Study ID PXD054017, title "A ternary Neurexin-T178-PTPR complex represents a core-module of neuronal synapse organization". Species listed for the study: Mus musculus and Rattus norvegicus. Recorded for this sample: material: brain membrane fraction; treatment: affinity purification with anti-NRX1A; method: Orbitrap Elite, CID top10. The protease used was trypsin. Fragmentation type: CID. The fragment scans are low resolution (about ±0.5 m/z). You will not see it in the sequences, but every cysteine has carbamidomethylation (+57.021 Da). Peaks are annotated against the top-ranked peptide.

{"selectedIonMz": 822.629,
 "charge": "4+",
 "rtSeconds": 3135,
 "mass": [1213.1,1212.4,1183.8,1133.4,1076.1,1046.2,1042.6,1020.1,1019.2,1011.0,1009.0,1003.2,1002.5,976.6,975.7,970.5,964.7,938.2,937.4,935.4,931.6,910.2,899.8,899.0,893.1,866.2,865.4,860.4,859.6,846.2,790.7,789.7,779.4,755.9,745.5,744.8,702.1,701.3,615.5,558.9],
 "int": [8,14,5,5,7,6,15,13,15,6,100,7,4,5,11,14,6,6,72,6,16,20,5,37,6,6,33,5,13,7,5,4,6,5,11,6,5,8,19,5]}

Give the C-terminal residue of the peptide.
R = arginine.

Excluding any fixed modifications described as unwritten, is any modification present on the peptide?
No, there is none to report.

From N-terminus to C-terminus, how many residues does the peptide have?
The peptide is 30 residues long.

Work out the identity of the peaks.
558.9 → y9++
615.5 → y10++
701.3 → y12++
859.6 → y15++
865.4 → b8
899.0 → y25+++
910.2 → y16++
937.4 → y26+++
970.5 → y27+++
975.7 → y17++
1019.2 → y18++
1133.4 → y20++
1183.8 → y21++
1212.4 → y22++

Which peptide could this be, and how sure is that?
{"YTDVDTGLGTDLSMTTQSGDLPSKDRDQDR": "99%"}

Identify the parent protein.
Voltage-dependent P/Q-type calcium channel subunit alpha-1A (Cacna1a, P97445, Mus musculus), residues 2122 to 2151 (shared; other genes: 2).

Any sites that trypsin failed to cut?
It contains 2, located after K24 and R26.

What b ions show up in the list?
b8.

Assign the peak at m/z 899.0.
That's y25+++ at m/z 899.0, in other words the last 25 residues (TGLGTDLSMTTQSGDLPSKDRDQDR), charge 3+.